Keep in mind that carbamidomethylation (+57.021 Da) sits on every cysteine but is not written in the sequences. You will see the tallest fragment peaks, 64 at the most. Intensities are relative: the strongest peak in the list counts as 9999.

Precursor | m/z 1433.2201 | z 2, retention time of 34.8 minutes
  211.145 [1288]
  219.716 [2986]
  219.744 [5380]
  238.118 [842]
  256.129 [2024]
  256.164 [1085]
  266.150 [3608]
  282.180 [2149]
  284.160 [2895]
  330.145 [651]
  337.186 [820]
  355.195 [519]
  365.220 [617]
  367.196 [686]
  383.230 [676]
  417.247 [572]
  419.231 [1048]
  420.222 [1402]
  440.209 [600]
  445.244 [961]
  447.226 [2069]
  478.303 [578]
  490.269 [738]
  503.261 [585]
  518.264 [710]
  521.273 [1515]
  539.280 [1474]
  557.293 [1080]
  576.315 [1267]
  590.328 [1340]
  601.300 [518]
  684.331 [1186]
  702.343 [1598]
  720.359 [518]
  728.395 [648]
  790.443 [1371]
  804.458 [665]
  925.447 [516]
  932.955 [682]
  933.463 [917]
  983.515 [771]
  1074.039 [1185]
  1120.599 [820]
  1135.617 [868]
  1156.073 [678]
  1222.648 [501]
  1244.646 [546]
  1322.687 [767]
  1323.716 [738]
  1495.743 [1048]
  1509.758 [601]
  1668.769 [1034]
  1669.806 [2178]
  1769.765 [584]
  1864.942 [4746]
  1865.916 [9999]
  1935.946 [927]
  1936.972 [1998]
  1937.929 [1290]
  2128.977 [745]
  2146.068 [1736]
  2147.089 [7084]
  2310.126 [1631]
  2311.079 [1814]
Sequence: unidentified

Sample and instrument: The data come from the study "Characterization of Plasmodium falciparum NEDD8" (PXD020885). Origin (species): Saccharomyces cerevisiae. Experimental condition: strain: BY4741; material: anti-HA immunoprecipitate of cell lysate; genotype: wild type; treatment: anti-HA immunoprecipitation; medium: YPD; extract: in-gel tryptic digest. The protease used was trypsin. Peptides were fragmented with HCD and the spectra were recorded on Q Exactive HF.